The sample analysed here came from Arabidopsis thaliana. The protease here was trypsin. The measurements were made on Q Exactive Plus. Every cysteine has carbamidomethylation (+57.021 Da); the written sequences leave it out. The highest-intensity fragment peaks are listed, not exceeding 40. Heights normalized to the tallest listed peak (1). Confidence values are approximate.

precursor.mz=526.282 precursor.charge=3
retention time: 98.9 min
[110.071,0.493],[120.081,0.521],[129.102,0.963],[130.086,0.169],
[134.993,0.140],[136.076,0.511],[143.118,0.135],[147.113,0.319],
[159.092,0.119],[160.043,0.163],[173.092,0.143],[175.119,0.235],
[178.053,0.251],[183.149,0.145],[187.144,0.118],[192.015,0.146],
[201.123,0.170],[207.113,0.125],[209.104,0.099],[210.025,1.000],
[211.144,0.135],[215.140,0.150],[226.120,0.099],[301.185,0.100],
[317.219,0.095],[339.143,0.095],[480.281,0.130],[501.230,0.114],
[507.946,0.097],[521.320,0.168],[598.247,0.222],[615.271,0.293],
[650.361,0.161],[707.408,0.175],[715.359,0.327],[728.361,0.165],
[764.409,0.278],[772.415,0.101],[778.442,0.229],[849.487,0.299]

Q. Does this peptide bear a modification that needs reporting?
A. No, nothing to report.

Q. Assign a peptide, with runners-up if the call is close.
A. DKAADNIAANLYAVK 99%

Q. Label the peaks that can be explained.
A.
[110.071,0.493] unknown,[120.081,0.521] unknown,[129.102,0.963] y1-H2O,[130.086,0.169] y1-NH3,
[134.993,0.140] unknown,[136.076,0.511] immonium Y,[143.118,0.135] unknown,[147.113,0.319] y1,
[159.092,0.119] unknown,[160.043,0.163] unknown,[173.092,0.143] unknown,[175.119,0.235] unknown,
[178.053,0.251] unknown,[183.149,0.145] unknown,[187.144,0.118] unknown,[192.015,0.146] unknown,
[201.123,0.170] unknown,[207.113,0.125] unknown,[209.104,0.099] unknown,[210.025,1.000] unknown,
[211.144,0.135] unknown,[215.140,0.150] unknown,[226.120,0.099] b2-H2O,[301.185,0.100] unknown,
[317.219,0.095] y3,[339.143,0.095] unknown,[480.281,0.130] y4,[501.230,0.114] b5,
[507.946,0.097] unknown,[521.320,0.168] unknown,[598.247,0.222] b6-NH3,[615.271,0.293] b6,
[650.361,0.161] unknown,[707.408,0.175] y6,[715.359,0.327] unknown,[728.361,0.165] b7,
[764.409,0.278] unknown,[772.415,0.101] unknown,[778.442,0.229] y7,[849.487,0.299] y8
Probable co-eluting peptide: KGLTAEDVNEAFRK (3+), giving 521.320 y4, 650.361 y5, 715.359 b7, 764.409 y6